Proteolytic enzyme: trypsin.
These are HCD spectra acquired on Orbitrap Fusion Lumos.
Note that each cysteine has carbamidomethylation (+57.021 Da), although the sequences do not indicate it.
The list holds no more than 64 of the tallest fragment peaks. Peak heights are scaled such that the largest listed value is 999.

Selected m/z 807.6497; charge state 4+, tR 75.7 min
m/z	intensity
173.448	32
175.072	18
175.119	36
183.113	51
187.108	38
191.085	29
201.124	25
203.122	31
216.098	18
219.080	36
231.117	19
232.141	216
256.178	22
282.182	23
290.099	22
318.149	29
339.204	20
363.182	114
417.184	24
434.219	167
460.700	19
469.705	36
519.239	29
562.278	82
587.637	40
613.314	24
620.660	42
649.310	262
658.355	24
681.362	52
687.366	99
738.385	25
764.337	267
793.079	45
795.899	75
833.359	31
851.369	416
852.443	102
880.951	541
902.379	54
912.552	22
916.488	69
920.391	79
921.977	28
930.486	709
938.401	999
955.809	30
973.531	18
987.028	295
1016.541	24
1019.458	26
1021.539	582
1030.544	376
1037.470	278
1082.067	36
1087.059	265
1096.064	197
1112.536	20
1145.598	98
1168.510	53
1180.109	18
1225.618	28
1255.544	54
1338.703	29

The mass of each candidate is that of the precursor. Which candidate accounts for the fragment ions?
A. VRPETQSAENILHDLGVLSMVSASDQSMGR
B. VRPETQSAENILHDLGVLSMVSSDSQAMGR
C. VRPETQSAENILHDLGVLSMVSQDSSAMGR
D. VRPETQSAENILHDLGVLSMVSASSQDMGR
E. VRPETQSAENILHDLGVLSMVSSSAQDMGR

Chosen: B (VRPETQSAENILHDLGVLSMVSSDSQAMGR). Matched fragment ions of the b and y series: 30 for A, 34 for B, 31 for C, 30 for D and 31 for E.

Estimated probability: 99%
Peak annotations:
| m/z | ion |
|---|---|
| 938.401 | y9 |
| 930.486 | b17 2+ |
| 1021.539 | b19-H2O 2+ |
| 880.951 | b16 2+ |
| 851.369 | y8 |
| 1030.544 | b19 2+ |
| 987.028 | b18 2+ |
| 1037.470 | y10 |
| 764.337 | y7 |
| 1087.059 | b20-H2O 2+ |
| 649.310 | y6 |
| 232.141 | y2 |
| 1096.064 | b20 2+ |
| 434.219 | y4 |
| 363.182 | y3 |
| 852.443 | b15 2+ |
| 687.366 | b19 3+ |
| 1145.598 | b21 2+ |
| 562.278 | y5 |
| 920.391 | y9-H2O |
| 795.899 | b14 2+ |
| 1255.544 | y12 |
| 1168.510 | y11 |
| 183.113 | internal LS-H2O |
| 793.079 | b22 3+ |
| 620.660 | b17 3+ |
| 587.637 | b16 3+ |
| 187.108 | internal VS |
| 469.705 | y9 2+ |
| 175.119 | y1 |
| 219.080 | internal SM |
| 833.359 | y8-H2O |
| 203.122 | internal MV-CO |
| 955.809 | b27 3+ |
| 519.239 | y10 2+ |
| 191.085 | internal SM-CO |
| 318.149 | internal SMV |
| 1338.703 | b12 |
| 921.977 | b17-NH3 2+ |
| 1225.618 | b11 |
| 1019.458 | y10-H2O |
| 738.385 | b13 2+ |
| 201.124 | internal LS |
| 658.355 | b18 3+ |
| 613.314 | b11 2+ |
| 290.099 | internal SSD |
| 256.178 | b2 |
| 1112.536 | b10 |
| 460.700 | y9-H2O 2+ |
| 231.117 | internal MV |
| 1180.109 | b22-H2O 2+ |
| 216.098 | internal QS |
| 175.072 | internal SS |